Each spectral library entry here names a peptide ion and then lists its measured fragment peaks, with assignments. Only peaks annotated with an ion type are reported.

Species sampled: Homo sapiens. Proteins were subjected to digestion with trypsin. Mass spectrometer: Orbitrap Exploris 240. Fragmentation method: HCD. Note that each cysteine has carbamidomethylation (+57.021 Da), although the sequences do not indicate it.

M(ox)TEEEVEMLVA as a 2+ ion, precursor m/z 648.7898
185.165 36 internal LV-CO
189.124 73 y_2
201.124 19 internal EV-CO
213.161 19 internal LV
229.119 19 internal EV
249.091 21 b_2
378.130 10 b_3
489.180 12 internal TEEE
507.177 24 b_4
636.217 35 b_5
717.279 19 b_6-H2O
735.279 43 b_6
846.318 36 b_7-H2O
864.328 100 b_7
931.373 11 b_8-CH4SO
977.355 12 b_8-H2O
995.370 30 b_8
Reliability: 99%

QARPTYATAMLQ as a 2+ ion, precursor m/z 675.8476
147.076 100 y_1
243.134 9 y_2-NH3
260.160 45 y_2
356.204 7 b_3
394.707 7 b_7^2
445.229 21 b_8^2
471.743 30 b_9-H2O^2
480.747 8 b_9^2
788.405 11 b_7
871.444 16 b_8-H2O
889.457 12 b_8
932.494 20 a_9
960.489 58 b_9
1063.534 49 a_10
1091.529 71 b_10
1176.618 42 a_11
1204.613 20 b_11
Reliability: 99%

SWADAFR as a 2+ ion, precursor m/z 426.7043
112.087 2 imm. R-NH3
120.081 9 imm. F
158.095 5 y_1-NH3
159.092 12 imm. W
175.119 21 y_1
187.071 2 internal AD
191.118 3 internal AF-CO
219.113 3 internal AF
246.124 85 a_2
256.109 1 b_2-H2O
258.109 7 internal ADA
274.118 28 b_2
305.160 10 y_2-NH3
322.187 4 y_2
374.674 6 y_6-NH3^2
376.195 4 y_3-NH3
393.224 53 y_3
491.224 3 y_4-NH3
508.251 19 y_4
562.265 3 y_5-NH3
579.288 100 y_5
Reliability: 99%

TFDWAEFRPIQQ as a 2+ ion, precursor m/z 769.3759
159.092 39 imm. W
183.150 8 internal PI-CO
211.146 7 internal PI
221.129 100 a_2
242.151 7 internal IQ
249.123 33 b_2
257.124 14 y_2-H2O
258.110 10 y_2-NH3
274.119 13 internal DW-CO
302.115 12 internal DW
346.142 7 b_3-H2O
364.151 36 b_3
485.272 9 y_4
641.373 17 y_5
788.446 42 y_6
917.484 37 y_7
988.519 48 y_8
1053.479 10 b_8
1174.601 24 y_9
1289.630 34 y_10
Reliability: 99%